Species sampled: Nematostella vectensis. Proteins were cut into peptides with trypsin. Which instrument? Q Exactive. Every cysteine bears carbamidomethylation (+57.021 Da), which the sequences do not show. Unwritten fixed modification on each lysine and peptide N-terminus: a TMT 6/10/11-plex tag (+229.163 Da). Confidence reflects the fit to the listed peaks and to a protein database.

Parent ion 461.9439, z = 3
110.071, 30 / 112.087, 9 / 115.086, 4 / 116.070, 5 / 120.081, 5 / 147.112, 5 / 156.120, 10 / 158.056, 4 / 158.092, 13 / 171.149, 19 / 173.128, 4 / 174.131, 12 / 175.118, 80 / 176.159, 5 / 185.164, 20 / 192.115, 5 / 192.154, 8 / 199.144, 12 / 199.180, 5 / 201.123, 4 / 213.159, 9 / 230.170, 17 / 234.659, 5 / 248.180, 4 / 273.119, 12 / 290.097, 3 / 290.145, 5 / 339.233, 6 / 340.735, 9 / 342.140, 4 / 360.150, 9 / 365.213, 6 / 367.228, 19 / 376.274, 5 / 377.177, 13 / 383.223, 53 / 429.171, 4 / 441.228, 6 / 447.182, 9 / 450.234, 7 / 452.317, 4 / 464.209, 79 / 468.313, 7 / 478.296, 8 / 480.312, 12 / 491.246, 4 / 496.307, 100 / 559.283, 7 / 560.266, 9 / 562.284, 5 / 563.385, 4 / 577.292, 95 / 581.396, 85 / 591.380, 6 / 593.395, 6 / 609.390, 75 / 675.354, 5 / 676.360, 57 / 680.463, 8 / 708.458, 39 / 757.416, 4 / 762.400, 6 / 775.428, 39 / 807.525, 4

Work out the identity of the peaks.
110.07: imm. H, 112.09: imm. R-NH3, 158.09: y1-NH3, 171.15: int. VV-CO, 173.13: int. LS-CO, 175.12: y1, 185.16: int. IV-CO, 192.12: b1 2+, 199.14: int. VV, 201.12: int. LS, 213.16: int. IV, 230.17: tag ion, 273.12: y2-NH3, 290.10: int. SSD, 290.15: y2, 360.15: y3-NH3, 377.18: y3, 383.22: b1, 447.18: y4-NH3, 464.21: y4, 468.31: a2, 478.30: b2-H2O, 496.31: b2, 559.28: y5-H2O, 560.27: y5-NH3, 577.29: y5, 581.40: a3, 591.38: b3-H2O, 609.39: b3, 676.36: y6, 680.46: a4, 708.46: b4, 757.42: y7-H2O, 775.43: y7, 807.53: b5

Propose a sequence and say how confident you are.
H[+15.9949]LIVVLSSDR
Conf.: good
Also possible: none found